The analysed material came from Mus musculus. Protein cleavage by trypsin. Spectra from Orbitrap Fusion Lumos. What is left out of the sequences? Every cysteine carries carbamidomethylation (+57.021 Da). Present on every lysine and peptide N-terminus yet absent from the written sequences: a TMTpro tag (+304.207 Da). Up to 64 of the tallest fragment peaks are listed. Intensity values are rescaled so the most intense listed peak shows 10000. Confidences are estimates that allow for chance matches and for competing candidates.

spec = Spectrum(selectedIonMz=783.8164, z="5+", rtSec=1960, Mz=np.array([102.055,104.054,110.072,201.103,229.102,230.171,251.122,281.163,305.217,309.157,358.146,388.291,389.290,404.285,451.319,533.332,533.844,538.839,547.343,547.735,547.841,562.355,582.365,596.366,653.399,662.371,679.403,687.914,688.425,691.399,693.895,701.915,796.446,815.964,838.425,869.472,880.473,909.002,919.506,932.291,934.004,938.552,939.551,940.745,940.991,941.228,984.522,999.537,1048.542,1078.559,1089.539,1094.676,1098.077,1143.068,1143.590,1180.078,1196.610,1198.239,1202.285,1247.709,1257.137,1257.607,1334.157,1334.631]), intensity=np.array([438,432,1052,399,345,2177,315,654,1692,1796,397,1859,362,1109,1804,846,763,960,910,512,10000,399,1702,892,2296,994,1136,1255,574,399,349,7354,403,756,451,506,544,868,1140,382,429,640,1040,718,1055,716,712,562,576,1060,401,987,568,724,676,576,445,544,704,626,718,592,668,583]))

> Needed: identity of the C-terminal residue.
Lysine, K.

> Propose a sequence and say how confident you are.
VEEKPPNPMEGMTEEQKEHEAMK
Posterior probability: 0.99
Alternative assignments: none in contention

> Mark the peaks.
102.055	imm E
104.054	imm M
110.072	imm H
229.102	internal PM
305.217	intact tag
309.157	internal PPN
358.146	internal PME
404.285	b1
451.319	y1
533.332	b2
538.839	b4-H2O++
547.841	b4++
562.355	internal EK
582.365	y2
596.366	b5++
653.399	y3
662.371	b3
691.399	internal EEK
701.915	b7++
796.446	y8-NH3++
815.964	b9++
838.425	y16+++
869.472	y9++
880.473	b10++
909.002	b11++
919.506	y5
934.004	y10++
984.522	y11++
999.537	b18+++
1048.542	y6
1078.559	y13++
1094.676	b4
1143.068	y14++
1257.137	y16++